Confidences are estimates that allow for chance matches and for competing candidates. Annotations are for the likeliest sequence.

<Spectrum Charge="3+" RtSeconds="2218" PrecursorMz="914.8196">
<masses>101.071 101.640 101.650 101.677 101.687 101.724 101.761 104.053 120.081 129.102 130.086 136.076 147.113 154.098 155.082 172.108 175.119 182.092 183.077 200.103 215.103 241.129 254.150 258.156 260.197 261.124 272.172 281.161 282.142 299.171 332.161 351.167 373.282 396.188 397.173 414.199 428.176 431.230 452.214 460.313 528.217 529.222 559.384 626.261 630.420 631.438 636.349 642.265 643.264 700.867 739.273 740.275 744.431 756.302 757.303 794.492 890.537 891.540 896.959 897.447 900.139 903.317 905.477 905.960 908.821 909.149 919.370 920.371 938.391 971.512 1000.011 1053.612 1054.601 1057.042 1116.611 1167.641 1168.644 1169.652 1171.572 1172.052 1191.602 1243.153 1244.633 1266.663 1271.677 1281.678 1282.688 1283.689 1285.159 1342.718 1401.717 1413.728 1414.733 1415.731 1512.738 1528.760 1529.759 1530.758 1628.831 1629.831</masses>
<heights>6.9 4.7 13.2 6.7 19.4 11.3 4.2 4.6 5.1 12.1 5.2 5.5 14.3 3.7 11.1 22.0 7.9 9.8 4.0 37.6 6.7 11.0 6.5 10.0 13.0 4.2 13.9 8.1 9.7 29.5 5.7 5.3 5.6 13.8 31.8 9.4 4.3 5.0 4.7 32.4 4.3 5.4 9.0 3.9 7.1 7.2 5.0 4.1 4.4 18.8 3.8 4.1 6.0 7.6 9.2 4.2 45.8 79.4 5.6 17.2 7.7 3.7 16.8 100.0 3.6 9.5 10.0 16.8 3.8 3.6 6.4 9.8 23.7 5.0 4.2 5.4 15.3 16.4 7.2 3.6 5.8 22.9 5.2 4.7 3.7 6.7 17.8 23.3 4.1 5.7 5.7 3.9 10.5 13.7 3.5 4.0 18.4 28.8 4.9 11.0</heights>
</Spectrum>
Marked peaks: 120.08: Imm-F; 136.08: Imm-Y; 175.12: y(1); 241.13: b(2)-NH3; 258.16: b(2); 636.35: y(10) 2+; 700.87: y(11) 2+; 744.43: b(6); 908.82: prec-H2O 3+; 909.15: prec-NH3 3+; 971.51: y(16) 2+; 1000.01: b(17) 2+; 1116.61: b(10); 1243.15: y(21) 2+; 1271.68: y(10); 1342.72: b(12); 1512.74: y(12)-NH3; 1529.76: y(12); 1530.76: y(12) M+1
Sequence: TRPYILGPAFPEEREEIVLNGWR
Confidence: 90%
Runners-up: nothing close
Modifications: none
Mass error: +2.9 ppm
Matched intensity: 15%
Bonds covered: 9 of 22
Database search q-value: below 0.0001
Protein: Alanine racemase (Amuc_2011, B2UP50)
Position in protein: 80-102
Stretches of unproven order: T1-R2, P3-L6, P8-F10, R14-I17, V18-W22
Probably mixed in: QAVDMNNYPYAVSLLK (2+), giving 147.11: y(1); 200.10: b(2); 260.20: y(2); 299.17: b(3); 373.28: y(3); 414.20: b(4); 460.31: y(4); 559.38: y(5); 630.42: y(6); 890.54: y(8); 1167.64: y(10); 1281.68: y(11)

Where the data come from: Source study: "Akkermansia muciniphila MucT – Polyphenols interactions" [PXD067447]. Organism(s): Akkermansia muciniphila ATCC BAA-835. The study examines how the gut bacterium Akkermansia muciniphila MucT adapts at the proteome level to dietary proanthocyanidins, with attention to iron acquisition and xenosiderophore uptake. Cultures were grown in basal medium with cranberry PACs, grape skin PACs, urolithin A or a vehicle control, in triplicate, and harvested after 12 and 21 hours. Sample details: strain: MucT (ATCC BAA-835); material: cells; medium: basal medium; treatment: vehicle control; time: 21 h. Enzymatic digestion was performed using trypsin. Instrument: Orbitrap Exploris 480 (fragmentation by HCD).